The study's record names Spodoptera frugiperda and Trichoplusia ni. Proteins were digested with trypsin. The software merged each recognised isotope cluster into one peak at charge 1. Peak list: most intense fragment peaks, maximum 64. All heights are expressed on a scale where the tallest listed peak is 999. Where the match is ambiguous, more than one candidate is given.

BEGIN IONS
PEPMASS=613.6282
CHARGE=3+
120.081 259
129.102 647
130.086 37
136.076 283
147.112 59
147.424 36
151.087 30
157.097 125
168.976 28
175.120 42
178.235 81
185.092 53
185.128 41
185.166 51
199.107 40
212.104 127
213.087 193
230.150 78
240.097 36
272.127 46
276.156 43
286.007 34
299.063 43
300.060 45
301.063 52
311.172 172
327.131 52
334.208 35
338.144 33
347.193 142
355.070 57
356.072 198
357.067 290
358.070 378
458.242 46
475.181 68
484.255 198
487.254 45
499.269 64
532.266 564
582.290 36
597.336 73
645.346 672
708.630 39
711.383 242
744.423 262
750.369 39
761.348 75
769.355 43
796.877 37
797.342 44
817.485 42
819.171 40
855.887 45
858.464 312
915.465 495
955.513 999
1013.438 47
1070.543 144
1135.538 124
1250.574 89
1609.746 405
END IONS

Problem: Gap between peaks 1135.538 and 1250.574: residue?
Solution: The gap equals 115.036 and corresponds to aspartate (D), which has a residue mass of 115.027.

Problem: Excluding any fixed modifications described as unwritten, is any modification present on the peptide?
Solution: None to report.

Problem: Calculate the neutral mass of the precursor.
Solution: The expression (m/z − 1.00728) × 3 evaluates to 1837.863 Da.

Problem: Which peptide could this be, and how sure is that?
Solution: {"KTPDFDGYGFNLHAEK": "99%"}

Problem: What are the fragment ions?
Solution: 120.081: F immonium, 129.102: y(1)-H2O, 130.086: y(1)-NH3, 136.076: Y immonium, 147.112: y(1), 230.150: b(2), 276.156: y(2), 338.144: int. HAE, 347.193: y(3), 458.242: y(8)²⁺, 475.181: int. PDFD, 484.255: y(4), 597.336: y(5), 711.383: y(6), 761.348: b(7), 855.887: y(15)²⁺, 915.465: y(8), 1135.538: y(10), 1250.574: y(11), 1609.746: y(14)